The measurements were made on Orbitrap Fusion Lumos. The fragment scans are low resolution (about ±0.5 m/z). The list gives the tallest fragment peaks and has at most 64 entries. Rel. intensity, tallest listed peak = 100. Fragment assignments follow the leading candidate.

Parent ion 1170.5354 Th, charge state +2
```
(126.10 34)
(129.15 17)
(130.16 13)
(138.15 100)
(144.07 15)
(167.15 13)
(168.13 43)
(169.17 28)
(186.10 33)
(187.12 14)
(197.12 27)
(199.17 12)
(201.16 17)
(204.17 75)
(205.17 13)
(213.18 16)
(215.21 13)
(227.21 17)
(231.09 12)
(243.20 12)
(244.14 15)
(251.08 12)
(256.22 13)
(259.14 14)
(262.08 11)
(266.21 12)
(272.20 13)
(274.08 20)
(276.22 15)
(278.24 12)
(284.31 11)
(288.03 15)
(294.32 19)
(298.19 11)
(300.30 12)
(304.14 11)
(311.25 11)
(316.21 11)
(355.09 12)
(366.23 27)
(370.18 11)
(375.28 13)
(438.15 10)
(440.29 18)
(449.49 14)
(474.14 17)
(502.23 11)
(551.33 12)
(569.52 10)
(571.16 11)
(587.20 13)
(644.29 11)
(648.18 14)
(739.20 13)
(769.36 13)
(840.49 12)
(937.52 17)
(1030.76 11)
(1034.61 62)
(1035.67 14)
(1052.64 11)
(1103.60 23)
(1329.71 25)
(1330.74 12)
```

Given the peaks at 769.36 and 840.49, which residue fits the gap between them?
The spacing of 71.13 matches alanine (A), whose residue mass is 71.04.

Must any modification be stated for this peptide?
Yes. On the peptide: phosphorylation on S12.

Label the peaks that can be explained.
129.15 y1-H2O, 244.14 b3-H2O, 262.08 b3, 278.24 y2, 551.33 y5, 587.20 b6-NH3, 769.36 y7, 840.49 y8, 937.52 y9, 1034.61 y10, 1035.67 y10 13C, 1103.60 y11-H3PO4, 1329.71 y13-H3PO4

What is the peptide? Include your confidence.
GFGVENPVLPES(ph)PPASMSSVMK
Conf.: firm
Alternatives: none in contention

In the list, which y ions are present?
y2, y5, y7, y8, y9 and y10.